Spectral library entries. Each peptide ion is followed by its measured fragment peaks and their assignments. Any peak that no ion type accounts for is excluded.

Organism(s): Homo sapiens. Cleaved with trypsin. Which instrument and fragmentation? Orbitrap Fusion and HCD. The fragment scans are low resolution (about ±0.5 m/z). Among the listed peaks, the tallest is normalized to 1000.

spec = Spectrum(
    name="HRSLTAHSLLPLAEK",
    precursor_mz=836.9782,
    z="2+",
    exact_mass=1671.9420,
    peak_mz=[129.13, 147.12, 276.16, 330.16, 347.15, 557.33, 607.48, 670.45, 699.62, 763.95, 828.17, 1003.61, 1088.61, 1116.59, 1117.56],
    ab=[326, 151, 113, 154, 240, 1000, 160, 209, 317, 292, 700, 174, 253, 960, 686],
    assignment=["y1-H2O", "y1", "y2 or b2-H2O", "y3-NH3", "y3", "y5", "b11 2+", "y6", "b13 2+", "b14 2+", "precursor-H2O 2+", "b9", "a10", "b10", "b10 M+1"]
)
Est. probability: 99%

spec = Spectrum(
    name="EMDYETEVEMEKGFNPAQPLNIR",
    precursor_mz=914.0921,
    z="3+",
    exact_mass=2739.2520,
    peak_mz=[136.11, 233.17, 243.07, 358.19, 376.21, 454.98, 612.45, 613.43, 678.16, 740.49, 793.48, 808.18, 872.68, 908.57, 909.52, 922.29, 986.78, 1022.59, 1037.25, 1092.74, 1101.82, 1183.27, 1226.66, 1227.69, 1240.57],
    ab=[705, 338, 216, 378, 241, 218, 1000, 247, 176, 324, 205, 234, 393, 830, 325, 544, 361, 255, 973, 186, 581, 315, 389, 206, 177],
    assignment=["Imm-Y", "a2", "b2-H2O", "b3-H2O", "b3", "y8 2+", "y5", "y5 M+1", "y12 2+", "y6", "y7-H2O", "y14 2+", "y15 2+", "y8", "y8 M+1", "y16 2+", "y17 2+", "y9", "y18 2+", "y19-H2O 2+", "y19 2+", "y20 2+", "y11", "y11 M+1", "y21 2+"]
)
Est. probability: 99%